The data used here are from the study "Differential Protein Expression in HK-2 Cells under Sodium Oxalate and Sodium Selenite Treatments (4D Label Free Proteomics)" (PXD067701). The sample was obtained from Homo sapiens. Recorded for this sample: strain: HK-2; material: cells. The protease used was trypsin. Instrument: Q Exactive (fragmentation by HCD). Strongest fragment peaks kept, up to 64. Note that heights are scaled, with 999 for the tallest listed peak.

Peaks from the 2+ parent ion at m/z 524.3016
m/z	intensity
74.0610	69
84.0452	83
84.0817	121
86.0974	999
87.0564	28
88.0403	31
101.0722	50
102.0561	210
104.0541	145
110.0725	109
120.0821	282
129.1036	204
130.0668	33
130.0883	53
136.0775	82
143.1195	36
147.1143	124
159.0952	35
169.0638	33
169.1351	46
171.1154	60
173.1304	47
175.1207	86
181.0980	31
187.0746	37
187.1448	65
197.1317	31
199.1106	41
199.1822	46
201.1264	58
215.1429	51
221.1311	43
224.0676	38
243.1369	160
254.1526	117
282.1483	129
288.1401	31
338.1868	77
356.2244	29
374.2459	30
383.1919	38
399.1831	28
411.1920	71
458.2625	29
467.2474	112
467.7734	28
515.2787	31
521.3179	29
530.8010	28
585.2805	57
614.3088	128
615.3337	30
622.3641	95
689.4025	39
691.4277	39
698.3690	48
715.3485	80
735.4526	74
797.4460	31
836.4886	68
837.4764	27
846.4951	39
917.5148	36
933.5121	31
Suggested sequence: GGPTLTFQVK, probability 90%
Modified residues: none
Theoretical neutral mass: 1046.5760 Da
Mass error: +12.0 ppm
Share of listed intensity explained: 44%
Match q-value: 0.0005
Fragment ions:
74.0610 → immonium T
84.0452 → immonium Q-17
84.0817 → immonium K-17
86.0974 → immonium L/I
87.0564 → a2
101.0722 → immonium Q
120.0821 → immonium F
129.1036 → y1-18
130.0883 → y1-17
147.1143 → y1
374.2459 → y3
521.3179 → y4
622.3641 → y5
735.4526 → y6
836.4886 → y7